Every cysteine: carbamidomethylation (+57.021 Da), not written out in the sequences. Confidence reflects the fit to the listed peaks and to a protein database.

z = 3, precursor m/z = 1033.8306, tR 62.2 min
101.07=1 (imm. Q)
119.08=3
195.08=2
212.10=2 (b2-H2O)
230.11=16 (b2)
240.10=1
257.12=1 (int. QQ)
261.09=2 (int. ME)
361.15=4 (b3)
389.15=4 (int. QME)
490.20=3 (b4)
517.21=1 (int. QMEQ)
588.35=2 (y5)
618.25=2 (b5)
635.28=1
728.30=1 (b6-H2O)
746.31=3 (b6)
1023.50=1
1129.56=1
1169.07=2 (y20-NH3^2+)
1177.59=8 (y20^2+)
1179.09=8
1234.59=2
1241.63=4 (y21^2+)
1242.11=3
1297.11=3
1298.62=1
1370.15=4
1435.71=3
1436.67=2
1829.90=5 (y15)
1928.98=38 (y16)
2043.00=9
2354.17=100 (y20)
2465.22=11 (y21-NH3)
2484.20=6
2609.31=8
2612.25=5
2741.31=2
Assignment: TQMEQQPNVDVRPQLAQCQMELTQAR
Posterior probability: 0.90
Formula: C126H211N41O44S3
Monoisotopic mass: 3098.4696 Da
Precursor mass error: +0.1 ppm
Bonds covered: 8 of 25
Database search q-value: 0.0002
Residues whose order the peaks leave open: T1-Q2, P7-D10, R12-E21, L22-R26

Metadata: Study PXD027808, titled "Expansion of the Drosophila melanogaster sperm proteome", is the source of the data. Species sampled: Drosophila melanogaster. Experimental condition: strain: w1118; material: sperm from seminal vesicles; time: 7 days old; medium: cornmeal medium. Proteins were cut into peptides with trypsin. Recorded on Q Exactive.